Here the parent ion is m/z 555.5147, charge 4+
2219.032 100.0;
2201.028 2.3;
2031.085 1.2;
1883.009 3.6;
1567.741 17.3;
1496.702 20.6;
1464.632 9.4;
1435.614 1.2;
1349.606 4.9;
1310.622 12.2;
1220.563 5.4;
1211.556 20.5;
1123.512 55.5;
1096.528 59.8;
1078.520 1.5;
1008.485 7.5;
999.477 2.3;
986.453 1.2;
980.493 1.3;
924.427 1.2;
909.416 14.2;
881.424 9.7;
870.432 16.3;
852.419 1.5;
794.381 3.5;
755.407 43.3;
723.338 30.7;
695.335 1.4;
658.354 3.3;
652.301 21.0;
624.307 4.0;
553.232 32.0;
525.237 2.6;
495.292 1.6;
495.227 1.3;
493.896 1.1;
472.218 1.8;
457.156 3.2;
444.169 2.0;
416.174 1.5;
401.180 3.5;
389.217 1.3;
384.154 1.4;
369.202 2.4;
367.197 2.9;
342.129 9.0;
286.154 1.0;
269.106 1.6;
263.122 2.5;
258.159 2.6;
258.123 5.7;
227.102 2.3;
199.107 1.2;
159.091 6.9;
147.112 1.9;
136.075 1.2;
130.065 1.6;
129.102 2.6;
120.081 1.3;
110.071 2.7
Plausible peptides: {"HMFHVAWVDPEDPYKGYK": "99%"}
Modifications: none; Precursor error: -0.4 ppm; Backbone bonds with an ion: 15 of 17; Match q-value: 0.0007; Protein: Acetyl-CoA carboxylase 1 (Acaca, Q5SWU9); Position in protein: 1731-1748; Taxon: Mus musculus; Neutral mass: 2218.030 Da; Residues whose order the peaks leave open: H1-M2, G16-Y17
Identified fragments: 110.071 is imm H, 120.081 is imm F, 129.102 is y1-H2O, 136.075 is imm Y, 147.112 is y1, 159.091 is imm W, 199.107 is internal PE-CO, 227.102 is internal PE, 258.123 is internal AW, 258.159 is internal WV-CO, 269.106 is b2, 286.154 is internal WV, 342.129 is internal DPE, 367.197 is y3, 389.217 is internal PYK, 401.180 is internal WVD, 416.174 is b3, 457.156 is internal DPED, 472.218 is internal AWVD, 495.292 is y4, 525.237 is a4, 553.232 is b4, 624.307 is a5, 652.301 is b5, 658.354 is y5, 723.338 is b6, 755.407 is y6, 852.419 is y7-H2O, 870.432 is y7, 881.424 is a7, 909.416 is b7, 980.493 is a8, 999.477 is y8, 1008.485 is b8, 1078.520 is y9-H2O, 1096.528 is y9, 1123.512 is b9, 1211.556 is y10, 1220.563 is b10, 1310.622 is y11, 1349.606 is b11, 1464.632 is b12, 1496.702 is y12, 1567.741 is y13, 2219.032 is prec

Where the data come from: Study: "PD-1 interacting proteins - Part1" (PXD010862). Taxon: Mus musculus. Experimental condition: material: CD4+ effector T cells; extract: Strep-Tactin affinity purification of PD-1 complexes. The peptides result from digestion with trypsin. The measurements were made on Orbitrap Fusion Lumos. These are deconvoluted peaks, so an ion of higher charge, the precursor included, can appear at its 1+ m/z.